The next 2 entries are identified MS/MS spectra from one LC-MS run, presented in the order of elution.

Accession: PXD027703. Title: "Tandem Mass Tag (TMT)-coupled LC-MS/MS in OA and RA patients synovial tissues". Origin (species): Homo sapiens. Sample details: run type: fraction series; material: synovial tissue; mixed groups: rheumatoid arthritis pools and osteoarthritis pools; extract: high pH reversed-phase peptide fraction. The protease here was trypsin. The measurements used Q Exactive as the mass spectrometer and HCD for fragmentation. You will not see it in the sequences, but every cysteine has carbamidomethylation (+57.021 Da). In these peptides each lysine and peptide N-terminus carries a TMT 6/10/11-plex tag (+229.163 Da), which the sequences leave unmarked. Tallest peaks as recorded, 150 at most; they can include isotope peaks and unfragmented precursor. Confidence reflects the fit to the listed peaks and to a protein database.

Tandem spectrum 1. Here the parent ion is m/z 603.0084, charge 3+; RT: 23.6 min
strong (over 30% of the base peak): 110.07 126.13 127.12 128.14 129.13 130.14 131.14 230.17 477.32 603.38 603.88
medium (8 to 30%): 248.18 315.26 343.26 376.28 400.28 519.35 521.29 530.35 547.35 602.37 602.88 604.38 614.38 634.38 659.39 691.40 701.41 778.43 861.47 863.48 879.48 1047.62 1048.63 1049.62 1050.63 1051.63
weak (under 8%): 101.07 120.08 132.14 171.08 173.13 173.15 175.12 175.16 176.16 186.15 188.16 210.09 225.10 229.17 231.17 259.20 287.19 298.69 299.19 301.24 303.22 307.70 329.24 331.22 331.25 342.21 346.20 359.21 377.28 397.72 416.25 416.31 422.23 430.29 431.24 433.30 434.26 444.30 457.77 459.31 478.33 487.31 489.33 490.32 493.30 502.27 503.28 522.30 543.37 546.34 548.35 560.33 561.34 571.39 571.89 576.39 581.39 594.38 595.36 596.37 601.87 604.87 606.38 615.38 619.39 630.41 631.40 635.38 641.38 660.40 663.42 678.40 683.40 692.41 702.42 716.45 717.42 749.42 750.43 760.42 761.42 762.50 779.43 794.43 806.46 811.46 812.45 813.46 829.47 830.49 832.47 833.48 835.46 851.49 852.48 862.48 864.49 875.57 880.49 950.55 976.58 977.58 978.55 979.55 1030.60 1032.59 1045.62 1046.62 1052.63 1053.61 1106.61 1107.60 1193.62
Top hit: GFSLGSTVQSHTK
Estimated probability: 99%
Interpreted peaks: Imm-Q (101.07); Imm-H (110.07); Imm-F (120.08); tag reporter (126.13); tag reporter (127.12); tag reporter (128.14); tag reporter (129.13); tag reporter (130.14); tag reporter (131.14); tag reporter M+1 (132.14); tag ion (230.17); tag ion M+1 (231.17); a1 (259.20); b1 (287.19); y3-H2O(2+) (298.69); y3-H2O(2+) M+1 (299.19); y3(2+) (307.70); y4-H2O(2+) (342.21); y1 (376.28); y1 M+1 (377.28); b2-H2O (416.25); b2 (434.26); y2-H2O (459.31); y2 (477.32); y2 M+1 (478.33); a3 (493.30); b3-H2O (503.28); b3 (521.29); b3 M+1 (522.30); y3-H2O (596.37); a4 (606.38); y3 (614.38); b4 (634.38); b4 M+1 (635.38); y4-H2O (683.40); b5 (691.40); b5 M+1 (692.41); y4 (701.41); y4 M+1 (702.42); a6 (750.43); b6-H2O (760.42); b6-H2O M+1 (761.42); b6 (778.43); b6 M+1 (779.43); y5-H2O (811.46); y5-NH3 (812.45); y5-NH3 M+1 (813.46); y5 (829.47); a7 (851.49); a7 M+1 (852.48); b7-H2O (861.47); b7-H2O M+1 (862.48); b7 (879.48); b7 M+1 (880.49); a8 (950.55); b8 (978.55); b8 M+1 (979.55); b9 (1106.61)

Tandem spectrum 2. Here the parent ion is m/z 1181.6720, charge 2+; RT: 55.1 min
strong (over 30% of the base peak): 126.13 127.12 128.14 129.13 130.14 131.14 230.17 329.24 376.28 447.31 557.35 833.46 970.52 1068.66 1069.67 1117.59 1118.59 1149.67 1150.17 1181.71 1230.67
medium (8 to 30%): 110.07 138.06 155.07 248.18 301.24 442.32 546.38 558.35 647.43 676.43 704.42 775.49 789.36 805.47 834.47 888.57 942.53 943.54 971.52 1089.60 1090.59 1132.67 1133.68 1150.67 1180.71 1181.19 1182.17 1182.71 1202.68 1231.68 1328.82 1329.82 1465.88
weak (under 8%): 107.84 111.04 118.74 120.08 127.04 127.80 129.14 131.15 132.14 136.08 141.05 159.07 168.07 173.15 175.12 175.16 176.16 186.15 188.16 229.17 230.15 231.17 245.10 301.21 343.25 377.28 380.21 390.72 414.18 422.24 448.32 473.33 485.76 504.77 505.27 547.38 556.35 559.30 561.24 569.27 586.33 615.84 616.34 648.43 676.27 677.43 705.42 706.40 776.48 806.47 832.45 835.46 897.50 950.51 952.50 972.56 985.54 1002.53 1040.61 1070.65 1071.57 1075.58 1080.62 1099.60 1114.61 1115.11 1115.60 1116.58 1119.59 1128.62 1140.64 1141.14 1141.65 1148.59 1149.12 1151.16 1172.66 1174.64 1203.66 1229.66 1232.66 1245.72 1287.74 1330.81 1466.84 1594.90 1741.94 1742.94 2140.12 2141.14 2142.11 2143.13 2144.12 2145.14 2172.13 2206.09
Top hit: VLDFEHFLPM(+15.99)LQTVAK
Estimated probability: 99%
Interpreted peaks: Imm-H (110.07); Imm-F (120.08); tag reporter (126.13); tag reporter (127.12); tag reporter (128.14); tag reporter (129.13); tag reporter (129.14); tag reporter (130.14); tag reporter (131.14); tag reporter (131.15); tag reporter M+1 (132.14); tag ion (230.17); tag ion M+1 (231.17); int PM(+15.99) (245.10); a1 (301.24); b1 (329.24); y1 (376.28); y1 M+1 (377.28); int FEH (414.18); b2 (442.32); y2 (447.31); y2 M+1 (448.32); y3 (546.38); y3 M+1 (547.38); b3 (557.35); b3 M+1 (558.35); int FEHF (561.24); b8(2+) (615.84); b8(2+) M+1 (616.34); y4 (647.43); y4 M+1 (648.43); a4 (676.43); a4 M+1 (677.43); b4 (704.42); b4 M+1 (705.42); y5 (775.49); a5 (805.47); a5 M+1 (806.47); b5 (833.46); b5 M+1 (834.47); y6 (888.57); a6 (942.53); a6 M+1 (943.54); b6 (970.52); b6 M+1 (971.52); y8-CH4SO (1068.66); y8-CH4SO M+1 (1069.67); a7 (1089.60); a7 M+1 (1090.59); b7 (1117.59); b7 M+1 (1118.59); b7 M+2 (1119.59); y8 (1132.67); y8 M+1 (1133.68); p-CH4SO(2+) (1149.67); p-CH4SO(2+) M+1 (1150.17); p-CH4SO(2+) M+2 (1150.67); p-H2O(2+) (1172.66); a8 (1202.68); b8 (1230.67); b8 M+1 (1231.68); y10-CH4SO (1328.82); y10-CH4SO M+1 (1329.82); y11-CH4SO (1465.88)